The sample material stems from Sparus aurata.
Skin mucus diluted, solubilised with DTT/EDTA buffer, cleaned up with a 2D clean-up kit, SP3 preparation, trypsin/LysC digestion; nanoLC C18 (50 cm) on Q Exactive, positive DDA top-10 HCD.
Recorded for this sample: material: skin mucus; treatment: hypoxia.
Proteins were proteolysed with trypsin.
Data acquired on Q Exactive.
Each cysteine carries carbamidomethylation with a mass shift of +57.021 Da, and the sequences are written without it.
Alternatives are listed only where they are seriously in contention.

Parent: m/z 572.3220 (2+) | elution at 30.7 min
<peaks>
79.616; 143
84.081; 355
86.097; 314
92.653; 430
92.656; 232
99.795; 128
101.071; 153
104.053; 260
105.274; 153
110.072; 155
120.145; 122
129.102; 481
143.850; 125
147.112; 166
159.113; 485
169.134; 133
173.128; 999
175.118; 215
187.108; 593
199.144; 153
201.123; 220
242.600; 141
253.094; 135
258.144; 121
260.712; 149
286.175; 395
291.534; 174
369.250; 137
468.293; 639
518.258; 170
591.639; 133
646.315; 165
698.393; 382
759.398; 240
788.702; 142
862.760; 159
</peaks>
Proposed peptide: SVVVLQGGEQK (0.99)
Modified residues: none | Molecular formula: C49H86N14O17 | Theoretical neutral mass: 1142.6295 Da | Mass error: -0.1 ppm | Share of listed intensity explained: 39% | Bond coverage: 6 of 10 | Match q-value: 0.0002 | Protein: Xaa-Pro dipeptidase (PEPD, A0A671XC45) | Residues: 44-54 | Protein's organism: Sparus aurata
Fragment assignments: 147.112 y1; 518.258 y5; 646.315 y6; 759.398 y7; 187.108 b2; 286.175 b3; 129.102 y1-H2O; 258.144 y2-NH3; 159.113 a2; 84.081 Imm-K-NH3; 86.097 Imm-L/I; 101.071 Imm-Q